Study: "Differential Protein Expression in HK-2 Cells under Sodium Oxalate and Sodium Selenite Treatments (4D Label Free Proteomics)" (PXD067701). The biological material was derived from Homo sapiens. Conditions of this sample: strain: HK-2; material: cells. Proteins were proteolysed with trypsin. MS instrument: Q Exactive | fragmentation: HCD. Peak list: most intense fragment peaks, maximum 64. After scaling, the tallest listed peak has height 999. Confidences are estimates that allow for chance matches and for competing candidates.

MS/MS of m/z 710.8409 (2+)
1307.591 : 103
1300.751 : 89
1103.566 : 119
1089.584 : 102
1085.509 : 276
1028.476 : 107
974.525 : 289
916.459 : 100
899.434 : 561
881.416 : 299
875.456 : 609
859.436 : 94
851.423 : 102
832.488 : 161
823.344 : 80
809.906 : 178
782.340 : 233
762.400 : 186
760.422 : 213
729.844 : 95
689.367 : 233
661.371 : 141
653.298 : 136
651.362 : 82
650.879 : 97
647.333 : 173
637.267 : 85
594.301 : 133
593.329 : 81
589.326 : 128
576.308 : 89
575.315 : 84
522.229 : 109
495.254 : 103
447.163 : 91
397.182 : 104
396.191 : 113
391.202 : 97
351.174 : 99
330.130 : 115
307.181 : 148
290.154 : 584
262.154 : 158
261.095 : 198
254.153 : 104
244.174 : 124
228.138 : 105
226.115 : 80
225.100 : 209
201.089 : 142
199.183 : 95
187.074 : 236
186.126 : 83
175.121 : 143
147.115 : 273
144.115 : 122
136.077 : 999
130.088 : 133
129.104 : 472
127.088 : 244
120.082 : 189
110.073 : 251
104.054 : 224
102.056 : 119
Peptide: GEMEVWNAISER [0.90]
Formula: C60H93N17O21S; Theoretical neutral mass: 1419.6453 Da; Cleavages seen: 7 of 11; Protein match: Pre-mRNA-processing factor 40 homolog A (PRPF40A, O75400); Species: Homo sapiens; Precursor neutral mass: 1419.667 Da
Labelled peaks:
  102.056 imm E
  104.054 imm M
  175.121 y1
  187.074 b2
  391.202 y3
  447.163 b4
  689.367 y6
  875.456 y7
  974.525 y8
  1103.566 y9